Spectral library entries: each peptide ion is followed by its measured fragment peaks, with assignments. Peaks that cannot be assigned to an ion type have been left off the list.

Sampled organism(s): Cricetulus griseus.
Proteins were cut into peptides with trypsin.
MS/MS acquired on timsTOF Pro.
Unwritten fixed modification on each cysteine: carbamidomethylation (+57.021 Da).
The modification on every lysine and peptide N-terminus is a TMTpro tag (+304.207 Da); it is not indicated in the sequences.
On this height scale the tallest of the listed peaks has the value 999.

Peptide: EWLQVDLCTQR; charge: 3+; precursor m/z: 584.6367
BEGIN PEAKS
#1 159.093	927 W immonium
#2 175.120	179 y1
#3 303.179	46 y2
#4 305.214	35 intact tag
#5 386.215	17 y3-H2O
#6 387.202	63 y3-NH3
#7 404.228	60 y3
#8 406.262	136 a1
#9 434.256	735 b1
#10 456.241	16 internal-LQVD
#11 547.229	19 y4-NH3
#12 564.255	252 y4
#13 592.339	253 a2
#14 620.333	999 b2
#15 660.310	24 y5-NH3
#16 677.335	401 y5
#17 705.421	84 a3
#18 733.417	345 b3
#19 774.349	24 y6-H2O
#20 792.361	534 y6
#21 861.477	70 b4
#22 873.408	23 y7-H2O
#23 891.435	365 y7
#24 1001.483	14 y8-H2O
#25 1002.464	86 y8-NH3
#26 1019.498	89 y8
END PEAKS
Confidence in the match: 0.99

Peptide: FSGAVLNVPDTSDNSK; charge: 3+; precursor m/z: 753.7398
BEGIN PEAKS
#1 424.292	37 a1
#2 451.317	93 y1
#3 538.353	63 y2
#4 584.294	90 y8++
#5 596.333	112 b3
#6 639.376	138 a4
#7 652.382	117 y3
#8 667.371	829 b4
#9 738.451	102 a5
#10 766.439	999 b5
#11 836.436	41 y5-H2O
#12 854.460	156 y5
#13 879.528	415 b6
#14 955.504	58 y6
#15 993.570	292 b7
#16 1070.534	28 y7
#17 1167.584	212 y8
END PEAKS
Confidence in the match: 0.99